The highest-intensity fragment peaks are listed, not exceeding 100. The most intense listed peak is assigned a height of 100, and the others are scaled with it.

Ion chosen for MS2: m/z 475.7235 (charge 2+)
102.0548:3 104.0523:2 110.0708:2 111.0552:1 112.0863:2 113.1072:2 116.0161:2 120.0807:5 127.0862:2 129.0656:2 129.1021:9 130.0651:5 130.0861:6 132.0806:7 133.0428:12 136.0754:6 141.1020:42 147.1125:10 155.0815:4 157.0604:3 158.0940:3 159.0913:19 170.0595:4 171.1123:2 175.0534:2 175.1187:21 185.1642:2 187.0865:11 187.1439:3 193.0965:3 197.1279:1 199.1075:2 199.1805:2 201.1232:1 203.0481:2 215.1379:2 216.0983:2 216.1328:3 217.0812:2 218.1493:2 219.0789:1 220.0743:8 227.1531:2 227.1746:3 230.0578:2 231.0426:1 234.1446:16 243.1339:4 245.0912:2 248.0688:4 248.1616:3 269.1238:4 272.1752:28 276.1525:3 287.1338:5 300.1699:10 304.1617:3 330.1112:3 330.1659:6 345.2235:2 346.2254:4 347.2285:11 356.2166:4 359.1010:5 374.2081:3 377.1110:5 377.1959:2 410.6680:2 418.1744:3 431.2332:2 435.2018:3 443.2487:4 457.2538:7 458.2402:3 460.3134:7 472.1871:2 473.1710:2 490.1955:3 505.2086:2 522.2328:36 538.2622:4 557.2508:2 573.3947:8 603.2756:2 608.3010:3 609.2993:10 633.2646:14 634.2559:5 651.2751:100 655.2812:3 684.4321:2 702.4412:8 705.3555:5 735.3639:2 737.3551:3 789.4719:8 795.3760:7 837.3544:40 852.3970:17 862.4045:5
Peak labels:
175.1187,y1+ +R
304.1617,y2+ +E
435.2018,y3+ +M
522.2328,y4+ +S
651.2751,y5+ +E
837.3544,y6+ +W
300.1699,b2+ +LW
158.0940,y1-NH3+
287.1338,y2-NH3+
418.1744,y3-NH3+
505.2086,y4-NH3+
633.2646,y5-H2O+
410.6680,y6-NH3++
272.1752,a2+
217.0812,int(ES)
219.0789,int(SM)
102.0548,imm E
104.0523,imm M
112.0863,imm R-NH3
159.0913,imm W
Potential peptides: {"LWESMER": "99%"}
Matched intensity: 44% | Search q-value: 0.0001 | Neutral mass: 949.432 Da

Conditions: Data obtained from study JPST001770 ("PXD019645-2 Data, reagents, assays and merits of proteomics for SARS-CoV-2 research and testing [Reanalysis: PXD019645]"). Peptides were generated by digestion with trypsin. Source instrument: Orbitrap Fusion Lumos.